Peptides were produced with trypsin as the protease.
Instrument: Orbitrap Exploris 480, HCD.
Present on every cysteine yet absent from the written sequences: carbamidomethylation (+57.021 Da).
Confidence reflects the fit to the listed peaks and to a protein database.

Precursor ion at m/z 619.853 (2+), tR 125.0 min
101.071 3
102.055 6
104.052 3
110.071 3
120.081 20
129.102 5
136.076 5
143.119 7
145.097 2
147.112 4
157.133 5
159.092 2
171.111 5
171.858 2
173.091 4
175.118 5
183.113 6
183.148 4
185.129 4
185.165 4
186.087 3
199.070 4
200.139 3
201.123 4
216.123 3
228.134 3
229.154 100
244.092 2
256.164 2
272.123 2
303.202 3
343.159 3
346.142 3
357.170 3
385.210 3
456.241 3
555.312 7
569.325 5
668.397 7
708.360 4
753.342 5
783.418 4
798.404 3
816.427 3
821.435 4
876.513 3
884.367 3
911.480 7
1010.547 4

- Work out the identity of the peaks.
  imm(Q) 101.07, a2 143.12, b2 171.11, a3 200.14, b3 228.13, y2 229.15, DQ internal 244.09, VGD internal 272.12, b4 343.16, GDVL internal 385.21, IDQV internal 456.24, b6 555.31, b7 668.40, b8 783.42, b9 911.48, b10 1010.55

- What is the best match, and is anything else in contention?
  AVGDVLIDQVPL, high

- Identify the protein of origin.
  DUF934 domain-containing protein (RL2291, Q1MGY4, Rhizobium johnstonii), residues 104 to 115 (shared; other genes: 14).

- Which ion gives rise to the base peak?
  m/z 229.154 is due to y2, that is, the last 2 residues (PL), charge 1+.